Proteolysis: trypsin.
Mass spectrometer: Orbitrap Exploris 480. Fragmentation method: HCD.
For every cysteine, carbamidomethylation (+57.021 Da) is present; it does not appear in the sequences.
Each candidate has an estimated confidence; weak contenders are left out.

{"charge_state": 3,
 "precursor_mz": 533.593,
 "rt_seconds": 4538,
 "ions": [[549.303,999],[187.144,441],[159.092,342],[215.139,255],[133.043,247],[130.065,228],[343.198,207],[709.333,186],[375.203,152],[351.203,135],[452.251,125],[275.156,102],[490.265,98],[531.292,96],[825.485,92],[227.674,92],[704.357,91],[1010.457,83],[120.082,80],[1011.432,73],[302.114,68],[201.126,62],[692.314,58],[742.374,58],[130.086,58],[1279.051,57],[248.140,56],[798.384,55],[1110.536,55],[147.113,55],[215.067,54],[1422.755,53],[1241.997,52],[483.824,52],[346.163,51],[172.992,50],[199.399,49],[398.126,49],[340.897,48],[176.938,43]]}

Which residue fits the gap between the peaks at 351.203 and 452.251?
Measured gap 101.048 versus residue mass 101.048: a match to threonine (T).

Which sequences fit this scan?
{"TIQFVDWCPTGFK": 0.99}

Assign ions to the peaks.
| m/z | ion |
|---|---|
| 120.082 | immonium F |
| 130.086 | y(1)-NH3 |
| 133.043 | immonium C(cam) |
| 147.113 | y(1) |
| 159.092 | immonium W |
| 187.144 | a(2) |
| 215.139 | b(2) |
| 275.156 | y(5)²⁺ |
| 302.114 | internal-DW |
| 343.198 | b(3) |
| 346.163 | y(6)-H2O²⁺ |
| 351.203 | y(3) |
| 375.203 | internal-QFV |
| 452.251 | y(4) |
| 490.265 | b(4) |
| 531.292 | y(5)-H2O |
| 549.303 | y(5) |
| 692.314 | y(6)-NH3 |
| 704.357 | b(6) |
| 709.333 | y(6) |

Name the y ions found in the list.
y1, y3, y4, y5 and y6.

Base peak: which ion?
The signal at m/z 549.303 corresponds to y(5), namely the last 5 residues (PTGFK), charge 1+.

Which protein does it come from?
Tubulin alpha-1A chain (TUBA1A, Q71U36), residues 340 to 352 (not unique: other genes encoding it, 4).